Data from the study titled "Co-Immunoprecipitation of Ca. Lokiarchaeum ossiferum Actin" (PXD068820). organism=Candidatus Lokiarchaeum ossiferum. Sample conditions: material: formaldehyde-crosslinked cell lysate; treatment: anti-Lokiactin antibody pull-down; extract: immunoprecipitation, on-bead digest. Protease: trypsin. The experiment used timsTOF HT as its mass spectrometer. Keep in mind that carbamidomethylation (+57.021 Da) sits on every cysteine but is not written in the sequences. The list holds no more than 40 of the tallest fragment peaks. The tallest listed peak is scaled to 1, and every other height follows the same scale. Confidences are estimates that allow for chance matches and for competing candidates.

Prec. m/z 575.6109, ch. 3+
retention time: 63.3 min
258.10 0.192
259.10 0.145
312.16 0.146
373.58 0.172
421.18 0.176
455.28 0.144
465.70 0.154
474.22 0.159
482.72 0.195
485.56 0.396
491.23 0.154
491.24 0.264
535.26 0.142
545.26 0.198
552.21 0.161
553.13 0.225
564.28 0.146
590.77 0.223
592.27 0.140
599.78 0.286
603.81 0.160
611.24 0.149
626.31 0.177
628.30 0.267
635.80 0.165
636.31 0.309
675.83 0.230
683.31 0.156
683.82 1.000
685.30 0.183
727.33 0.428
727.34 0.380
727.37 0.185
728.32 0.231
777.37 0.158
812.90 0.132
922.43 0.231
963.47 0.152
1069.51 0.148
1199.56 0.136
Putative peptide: TGLSPAEFFFHAMGGR, probability 0.90
PTMs: none
Theoretical neutral mass: 1723.8141 Da
Mass error: -1.8 ppm
Explained intensity: 36%
Cleavages seen: 7 of 15
Protein match: DNA-directed RNA polymerase subunit Rpo1N (rpo1N, A0ABY6HPN1)
Location: 779-794
What each peak is: 683.82 -> y12^2, 727.33 -> y13^2, 599.78 -> y10^2, 628.30 -> y6, 491.24 -> y5, 922.43 -> y8, 590.77 -> y10-H2O^2, 474.22 -> y5-NH3, 1069.51 -> y9, 535.26 -> y9^2